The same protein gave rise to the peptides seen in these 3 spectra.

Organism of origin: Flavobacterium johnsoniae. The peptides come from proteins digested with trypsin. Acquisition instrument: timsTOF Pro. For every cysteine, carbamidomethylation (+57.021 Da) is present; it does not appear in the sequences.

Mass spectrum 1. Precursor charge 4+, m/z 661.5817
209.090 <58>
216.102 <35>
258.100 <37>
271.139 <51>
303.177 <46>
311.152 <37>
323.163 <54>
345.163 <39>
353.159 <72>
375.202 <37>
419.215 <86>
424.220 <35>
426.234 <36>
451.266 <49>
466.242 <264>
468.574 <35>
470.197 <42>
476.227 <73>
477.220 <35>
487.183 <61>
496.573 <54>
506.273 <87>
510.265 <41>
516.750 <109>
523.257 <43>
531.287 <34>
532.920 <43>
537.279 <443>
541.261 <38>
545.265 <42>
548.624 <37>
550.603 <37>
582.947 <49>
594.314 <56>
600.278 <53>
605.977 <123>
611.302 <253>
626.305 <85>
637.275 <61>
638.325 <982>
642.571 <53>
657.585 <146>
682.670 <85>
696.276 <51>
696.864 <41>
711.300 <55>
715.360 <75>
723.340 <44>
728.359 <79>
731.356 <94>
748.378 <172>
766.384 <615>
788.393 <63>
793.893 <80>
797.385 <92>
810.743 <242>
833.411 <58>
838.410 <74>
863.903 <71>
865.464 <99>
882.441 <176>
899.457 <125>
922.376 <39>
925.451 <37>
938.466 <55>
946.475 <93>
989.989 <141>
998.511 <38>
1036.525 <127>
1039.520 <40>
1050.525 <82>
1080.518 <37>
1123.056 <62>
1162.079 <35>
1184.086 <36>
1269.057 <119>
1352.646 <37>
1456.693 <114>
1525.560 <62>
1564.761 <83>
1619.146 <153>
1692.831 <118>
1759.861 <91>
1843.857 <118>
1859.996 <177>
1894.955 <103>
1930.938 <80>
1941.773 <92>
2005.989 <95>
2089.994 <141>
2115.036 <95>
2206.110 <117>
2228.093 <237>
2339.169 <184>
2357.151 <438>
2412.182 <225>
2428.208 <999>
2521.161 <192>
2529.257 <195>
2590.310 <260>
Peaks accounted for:
m/z 2428.208: y21
m/z 638.325: y5
m/z 766.384: y6
m/z 537.279: y4
m/z 2357.151: y20
m/z 466.242: y3
m/z 2529.257: y22
m/z 2339.169: y20-H2O
m/z 882.441: y15++
m/z 748.378: y6-H2O
m/z 989.989: y17++
m/z 2089.994: b19-NH3
m/z 1036.525: y9
m/z 1692.831: y14
m/z 865.464: y7
m/z 2005.989: b18
m/z 731.356: y12-H2O++
m/z 946.475: y16++
m/z 797.385: y13++
m/z 1050.525: b10
m/z 838.410: y14-NH3++
m/z 476.227: b9++
m/z 353.159: internal-QHS
m/z 788.393: y13-H2O++
m/z 271.139: internal-GNV
m/z 303.177: y2
m/z 510.265: b5-H2O
m/z 311.152: y5-NH3++
m/z 1080.518: b20-H2O++
m/z 216.102: b2
m/z 424.220: y7-H2O++
m/z 1162.079: b21-H2O++
First choice: NTALQHSQAVNKEWGNVQTAYQR (99%)

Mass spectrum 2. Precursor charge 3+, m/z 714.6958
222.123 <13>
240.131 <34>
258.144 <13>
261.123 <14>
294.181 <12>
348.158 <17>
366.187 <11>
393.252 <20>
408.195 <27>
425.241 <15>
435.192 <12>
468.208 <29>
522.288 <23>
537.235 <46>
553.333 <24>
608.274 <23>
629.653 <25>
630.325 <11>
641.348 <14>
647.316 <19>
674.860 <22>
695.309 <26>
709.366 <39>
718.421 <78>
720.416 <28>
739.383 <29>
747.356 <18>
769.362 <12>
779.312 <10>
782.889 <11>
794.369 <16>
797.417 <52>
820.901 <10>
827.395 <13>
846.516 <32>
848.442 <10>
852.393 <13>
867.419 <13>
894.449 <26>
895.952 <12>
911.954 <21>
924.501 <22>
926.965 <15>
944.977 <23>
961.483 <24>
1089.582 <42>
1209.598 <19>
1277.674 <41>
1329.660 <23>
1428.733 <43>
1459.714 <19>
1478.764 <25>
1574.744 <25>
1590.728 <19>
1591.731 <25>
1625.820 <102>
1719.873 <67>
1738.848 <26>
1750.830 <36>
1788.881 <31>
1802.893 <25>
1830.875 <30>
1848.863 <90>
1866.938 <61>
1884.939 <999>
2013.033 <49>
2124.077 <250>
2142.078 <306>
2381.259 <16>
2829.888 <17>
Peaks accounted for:
m/z 1884.939: y17
m/z 2142.078: p
m/z 718.421: y6
m/z 1866.938: y17-H2O
m/z 2013.033: y18
m/z 537.235: internal-PYFE
m/z 1089.582: y10
m/z 1277.674: y12
m/z 240.131: b2-H2O
m/z 846.516: y7
m/z 1830.875: b17-H2O
m/z 468.208: b8-NH3++
m/z 739.383: y14++
m/z 408.195: internal-PYF
m/z 894.449: y16++
m/z 553.333: internal-PVEVK
m/z 522.288: y4
m/z 608.274: internal-PYFEA
m/z 674.860: y13++
m/z 393.252: y3
m/z 1459.714: y14-H2O
m/z 647.316: b5-H2O
m/z 348.158: internal-FEA
m/z 794.369: b6
m/z 425.241: internal-PVEV
m/z 261.123: internal-PY
m/z 258.144: b2
m/z 294.181: y2
m/z 630.325: y12-H2O++
First choice: EKPYFEASTGADKPVEVKF (99%)

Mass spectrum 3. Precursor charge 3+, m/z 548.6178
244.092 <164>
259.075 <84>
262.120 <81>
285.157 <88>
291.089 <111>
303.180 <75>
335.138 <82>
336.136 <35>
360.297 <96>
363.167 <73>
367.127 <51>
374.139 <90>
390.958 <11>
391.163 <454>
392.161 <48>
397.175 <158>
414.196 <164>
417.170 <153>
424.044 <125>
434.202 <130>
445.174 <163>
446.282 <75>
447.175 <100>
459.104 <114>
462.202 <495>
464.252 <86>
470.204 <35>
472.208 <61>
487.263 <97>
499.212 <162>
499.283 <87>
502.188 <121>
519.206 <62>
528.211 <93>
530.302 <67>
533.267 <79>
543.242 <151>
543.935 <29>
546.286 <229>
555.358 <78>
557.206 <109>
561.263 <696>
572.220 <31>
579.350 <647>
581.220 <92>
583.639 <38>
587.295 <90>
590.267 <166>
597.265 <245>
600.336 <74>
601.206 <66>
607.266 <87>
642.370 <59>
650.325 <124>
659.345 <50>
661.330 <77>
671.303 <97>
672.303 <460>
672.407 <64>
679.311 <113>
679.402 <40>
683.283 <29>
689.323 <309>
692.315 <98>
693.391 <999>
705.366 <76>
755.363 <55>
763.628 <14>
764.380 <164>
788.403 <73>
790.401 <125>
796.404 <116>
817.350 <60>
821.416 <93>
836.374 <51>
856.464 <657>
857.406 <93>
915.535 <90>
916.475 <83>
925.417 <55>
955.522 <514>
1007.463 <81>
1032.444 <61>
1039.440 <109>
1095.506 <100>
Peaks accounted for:
m/z 693.391: y6
m/z 561.263: b5
m/z 856.464: y7
m/z 579.350: y5
m/z 955.522: y8
m/z 462.202: b4
m/z 672.303: b6-NH3
m/z 391.163: b3
m/z 689.323: b6
m/z 414.196: internal-NEAV
m/z 244.092: internal-NE
m/z 445.174: b4-NH3
m/z 434.202: a4
m/z 671.303: b6-H2O
m/z 374.139: b3-NH3
m/z 335.138: internal-YNG
m/z 262.120: b2
m/z 661.330: a6
m/z 788.403: b7
m/z 363.167: a3
First choice: FNEAVQVYNGYVLK (99%)

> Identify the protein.
LemA protein (SAMN05444388_113102, A0A1M6S338).

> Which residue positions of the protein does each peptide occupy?
NTALQHSQAVNKEWGNVQTAYQR (27-49), FNEAVQVYNGYVLK (151-164), EKPYFEASTGADKPVEVKF (176-194).

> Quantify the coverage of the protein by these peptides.
The protein has 194 residues and they cover 56 of them (29%).